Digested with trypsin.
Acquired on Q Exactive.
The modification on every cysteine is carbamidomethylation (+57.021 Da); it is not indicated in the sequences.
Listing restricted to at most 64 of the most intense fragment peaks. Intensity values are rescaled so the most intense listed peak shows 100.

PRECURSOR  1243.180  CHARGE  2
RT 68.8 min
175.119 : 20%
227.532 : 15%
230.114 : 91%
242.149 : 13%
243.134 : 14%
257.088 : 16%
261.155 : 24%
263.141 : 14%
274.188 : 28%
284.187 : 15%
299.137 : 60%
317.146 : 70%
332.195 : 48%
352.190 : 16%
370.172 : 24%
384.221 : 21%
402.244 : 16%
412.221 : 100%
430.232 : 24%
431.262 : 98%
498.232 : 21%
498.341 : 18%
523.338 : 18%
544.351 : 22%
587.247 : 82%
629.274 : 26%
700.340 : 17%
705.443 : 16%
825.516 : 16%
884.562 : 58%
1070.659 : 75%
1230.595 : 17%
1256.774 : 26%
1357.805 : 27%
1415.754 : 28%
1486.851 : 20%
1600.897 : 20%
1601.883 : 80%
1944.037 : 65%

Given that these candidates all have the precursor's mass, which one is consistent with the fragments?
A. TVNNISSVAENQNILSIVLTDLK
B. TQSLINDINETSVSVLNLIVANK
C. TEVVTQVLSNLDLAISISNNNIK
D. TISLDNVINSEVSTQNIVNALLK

Option B.

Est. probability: 0.99
Peak assignments: 261.155 -> y2 | 332.195 -> y3 | 431.262 -> y4 | 544.351 -> y5 | 884.562 -> y8 | 1070.659 -> y10 | 1256.774 -> y12 | 1357.805 -> y13 | 1486.851 -> y14 | 1600.897 -> y15 | 230.114 -> b2 | 317.146 -> b3 | 430.232 -> b4 | 299.137 -> b3-H2O | 412.221 -> b4-H2O